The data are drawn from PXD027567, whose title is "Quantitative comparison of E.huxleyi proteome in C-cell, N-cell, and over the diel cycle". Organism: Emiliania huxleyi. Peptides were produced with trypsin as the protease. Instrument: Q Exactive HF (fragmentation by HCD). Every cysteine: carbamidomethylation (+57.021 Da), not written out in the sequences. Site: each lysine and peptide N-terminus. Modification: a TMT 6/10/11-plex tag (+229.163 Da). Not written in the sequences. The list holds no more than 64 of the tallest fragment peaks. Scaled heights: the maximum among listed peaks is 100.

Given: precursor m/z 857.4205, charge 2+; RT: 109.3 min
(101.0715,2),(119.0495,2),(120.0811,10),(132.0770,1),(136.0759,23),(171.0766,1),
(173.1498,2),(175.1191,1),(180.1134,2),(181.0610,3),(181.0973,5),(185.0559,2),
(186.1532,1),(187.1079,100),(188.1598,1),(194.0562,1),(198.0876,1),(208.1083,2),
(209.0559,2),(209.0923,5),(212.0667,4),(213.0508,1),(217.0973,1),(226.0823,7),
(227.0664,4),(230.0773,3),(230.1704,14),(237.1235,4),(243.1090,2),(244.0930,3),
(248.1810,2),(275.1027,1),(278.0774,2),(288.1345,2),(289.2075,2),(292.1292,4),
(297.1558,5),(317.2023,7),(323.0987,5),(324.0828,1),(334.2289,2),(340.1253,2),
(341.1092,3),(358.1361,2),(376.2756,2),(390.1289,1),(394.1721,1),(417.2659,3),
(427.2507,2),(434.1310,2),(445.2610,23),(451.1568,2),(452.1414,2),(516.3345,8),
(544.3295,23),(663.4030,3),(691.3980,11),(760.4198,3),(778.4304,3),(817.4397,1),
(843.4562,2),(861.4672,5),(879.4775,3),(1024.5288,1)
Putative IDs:
#1 SQVFSTYQDNQPA (0.99)
Monoisotopic mass: 1712.8209 Da; Error: +3.3 ppm; Share of listed intensity explained: 76%
Labelled peaks: y2 (187.11), b1 (317.20), b2 (445.26), b3 (544.33), b4 (691.40), b5 (778.43), b6 (879.48), y3-H2O (297.16), b2-H2O (427.25), b5-H2O (760.42), b6-H2O (861.47), b7-H2O (1024.53), a1 (289.21), a2 (417.27), a3 (516.33), a4 (663.40), int. DN (230.08), int. NQ (243.11), int. QD (244.09), int. YQ (292.13), int. QDN (358.14), imm Q (101.07), imm F (120.08), imm Y (136.08), intact tag (230.17)